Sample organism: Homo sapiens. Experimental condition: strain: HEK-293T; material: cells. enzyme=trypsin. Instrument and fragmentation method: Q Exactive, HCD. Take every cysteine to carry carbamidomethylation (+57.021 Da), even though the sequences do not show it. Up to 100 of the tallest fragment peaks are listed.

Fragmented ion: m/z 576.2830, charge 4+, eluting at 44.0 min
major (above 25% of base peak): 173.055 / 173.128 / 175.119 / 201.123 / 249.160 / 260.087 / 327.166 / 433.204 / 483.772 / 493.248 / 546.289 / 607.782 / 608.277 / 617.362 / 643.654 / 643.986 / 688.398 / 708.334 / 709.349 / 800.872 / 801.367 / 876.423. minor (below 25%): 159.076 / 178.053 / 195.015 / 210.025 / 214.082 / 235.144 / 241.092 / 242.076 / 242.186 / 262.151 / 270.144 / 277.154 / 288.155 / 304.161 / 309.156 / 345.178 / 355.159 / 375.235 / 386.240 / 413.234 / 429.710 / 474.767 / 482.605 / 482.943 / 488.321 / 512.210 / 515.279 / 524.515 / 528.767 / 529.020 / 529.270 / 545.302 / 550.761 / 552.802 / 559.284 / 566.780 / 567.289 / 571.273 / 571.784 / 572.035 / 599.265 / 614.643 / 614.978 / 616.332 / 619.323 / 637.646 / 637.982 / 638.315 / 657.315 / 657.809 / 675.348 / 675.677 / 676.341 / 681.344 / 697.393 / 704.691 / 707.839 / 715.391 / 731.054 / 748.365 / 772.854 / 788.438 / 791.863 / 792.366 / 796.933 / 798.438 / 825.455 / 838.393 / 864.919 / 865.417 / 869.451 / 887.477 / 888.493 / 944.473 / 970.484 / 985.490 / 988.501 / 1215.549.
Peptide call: GDSLSLKGETVN(deam)DCHAEIISR
Reliability: 75%
Close rivals: GDSLSLKGETVNDCHAEIISR isolated at M+1 - 20%
The extra dalton could be deamidation or an isotope peak.
Protein: Double-stranded RNA-specific adenosine deaminase (ADAR, P55265)
Protein positions: 896-916
Organism: Homo sapiens
Neutral mass: 2301.103 Da
Labelled peaks (first sequence): 643.986 = y_17 3+; 608.277 = y_10 2+; 173.128 = internal-SL-CO; 801.367 = y_14 2+; 493.248 = y_8 2+; 688.398 = y_6; 173.055 = b_2; 617.362 = y_5; 260.087 = b_3; 201.123 = internal-SL; 175.119 = y_1; 708.334 = y_12 2+; 657.809 = y_11 2+; 865.417 = y_15 2+; 550.761 = y_9 2+; 825.455 = y_7; 375.235 = y_3; 413.234 = y_7 2+; 242.076 = b_3-H2O; 488.321 = y_4; 270.144 = internal-SLS-H2O; 355.159 = b_4-H2O; 614.978 = y_16 3+; 572.035 = parent-H2O 4+ isotope; 571.784 = parent-H2O 4+; 262.151 = y_2; 970.484 = b_10-H2O; 988.501 = b_10; 599.265 = y_10-H2O 2+; 386.240 = internal-SLKG; 242.186 = internal-LK; 792.366 = y_14-H2O 2+; 1215.549 = y_10; 985.490 = y_8; 288.155 = internal-SLS; 772.854 = y_13 2+